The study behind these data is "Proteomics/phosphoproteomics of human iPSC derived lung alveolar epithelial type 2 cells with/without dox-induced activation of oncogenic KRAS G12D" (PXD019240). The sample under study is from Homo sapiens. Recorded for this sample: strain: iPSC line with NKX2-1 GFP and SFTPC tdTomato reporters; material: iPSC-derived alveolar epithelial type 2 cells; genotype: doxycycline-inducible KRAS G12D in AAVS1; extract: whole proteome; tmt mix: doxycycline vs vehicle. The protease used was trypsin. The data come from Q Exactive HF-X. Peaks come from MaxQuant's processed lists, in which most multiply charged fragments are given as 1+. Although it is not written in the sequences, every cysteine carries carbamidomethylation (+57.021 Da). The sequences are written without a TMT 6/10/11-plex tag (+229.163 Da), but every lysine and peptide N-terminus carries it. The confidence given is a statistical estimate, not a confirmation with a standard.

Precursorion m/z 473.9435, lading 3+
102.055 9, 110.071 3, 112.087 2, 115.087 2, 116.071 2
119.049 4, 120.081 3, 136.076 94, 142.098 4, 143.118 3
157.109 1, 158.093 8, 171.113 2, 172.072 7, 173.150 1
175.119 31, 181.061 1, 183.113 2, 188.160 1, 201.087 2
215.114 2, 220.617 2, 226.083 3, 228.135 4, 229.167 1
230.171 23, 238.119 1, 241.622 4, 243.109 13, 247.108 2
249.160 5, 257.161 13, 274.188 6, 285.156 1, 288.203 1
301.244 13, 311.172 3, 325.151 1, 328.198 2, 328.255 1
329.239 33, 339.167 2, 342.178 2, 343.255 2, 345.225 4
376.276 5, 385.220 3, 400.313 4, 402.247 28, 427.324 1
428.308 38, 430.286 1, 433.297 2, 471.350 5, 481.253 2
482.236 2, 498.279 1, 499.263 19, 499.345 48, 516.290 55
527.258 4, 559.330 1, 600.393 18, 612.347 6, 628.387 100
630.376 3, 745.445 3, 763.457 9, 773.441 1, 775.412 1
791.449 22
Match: VVAEYLNGAVR, 99%
Formula: C61[13C]4H107N16[15N]O18; Error: +0.2 ppm; Share of listed intensity explained: 89%; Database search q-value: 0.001; Source protein: Large ribosomal subunit protein mL43 (MRPL43, Q8N983); Taxon: Homo sapiens; Observed mass: 1418.809 Da
Peak assignments: immonium E = 102.055, immonium R-NH3 = 112.087, immonium Y = 136.076, internal VA-CO = 143.118, y1-H2O+ = 157.109, y1-NH3+ = 158.093, internal VA = 171.113, internal NG = 172.072, y1+ = 175.119, internal AE = 201.087, internal LN = 228.135, whole tag = 230.171, internal NGA = 243.109, y2-NH3+ = 257.161, y2+ = 274.188, internal LNG = 285.156, a1+ = 301.244, y3-NH3+ = 328.198, b1+ = 329.239, internal NGAV = 342.178, y3+ = 345.225, y4-NH3+ = 385.220, a2+ = 400.313, y4+ = 402.247, b2+ = 428.308, a3+ = 471.350, y5-NH3+ = 499.263, b3+ = 499.345, y5+ = 516.290, a4+ = 600.393, y6-NH3+ = 612.347, b4+ = 628.387, a5+ = 763.457, b5-H2O+ = 773.441, y7-NH3+ = 775.412, b5+ = 791.449